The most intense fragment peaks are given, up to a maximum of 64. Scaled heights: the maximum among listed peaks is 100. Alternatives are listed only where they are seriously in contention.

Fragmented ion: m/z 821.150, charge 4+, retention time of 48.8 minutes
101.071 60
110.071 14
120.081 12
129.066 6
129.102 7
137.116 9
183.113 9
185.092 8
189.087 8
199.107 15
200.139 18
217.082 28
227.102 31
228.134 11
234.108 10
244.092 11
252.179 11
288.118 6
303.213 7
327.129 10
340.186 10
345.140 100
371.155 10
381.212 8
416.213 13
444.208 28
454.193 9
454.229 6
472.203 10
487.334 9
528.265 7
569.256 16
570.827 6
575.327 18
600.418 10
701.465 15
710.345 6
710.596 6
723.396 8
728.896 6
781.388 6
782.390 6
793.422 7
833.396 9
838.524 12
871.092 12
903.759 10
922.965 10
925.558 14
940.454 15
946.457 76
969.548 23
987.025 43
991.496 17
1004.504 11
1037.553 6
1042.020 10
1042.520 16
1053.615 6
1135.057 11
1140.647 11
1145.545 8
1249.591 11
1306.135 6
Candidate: TDQVPEINDWTHC[Carbamidomethyl]VETSQSQSHTLAIRK with an M+1 precursor
P(correct): 90%
Other candidates: none close
Modifications: carbamidomethylation on C13
Formula: C138H218N42O49S
Theoretical neutral mass: 3279.5579 Da
Organism: Homo sapiens
Stretches of unproven order: T1-D2, P5-E6, N8-D9, C13-V14, T16-Q18, A25-I26, R27-K28
Assignments:
101.071,Q immonium
110.071,H immonium
129.102,y1-H2O
189.087,a2
199.107,PE-CO internal
200.139,y3-NH3^2+
217.082,b2
227.102,PE internal
228.134,QV internal
244.092,DQ internal
303.213,y2
327.129,b3-H2O
340.186,PEI internal
345.140,b3
416.213,a4
444.208,b4
454.229,QVPE internal
472.203,EIND internal
487.334,y4
569.256,PEIND internal
570.827,y10^2+
600.418,y5
701.465,y6
728.896,y13^2+
793.422,y14^2+
833.396,y21^3+
838.524,y7
871.092,y22^3+
922.965,y16^2+
925.558,y8
946.457,y24^3+
991.496,y17^2+
1042.020,y18^2+
1042.520,y18^2+ M+1
1053.615,y9
1135.057,y19^2+
1140.647,y10
1249.591,y21^2+
1306.135,y22^2+

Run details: Source species: Homo sapiens. Sample details: strain: HEK293; material: cells; extract: total proteome; method: SILAC labelling; fraction: 01. The digest was prepared with trypsin. Precursors were fragmented using HCD.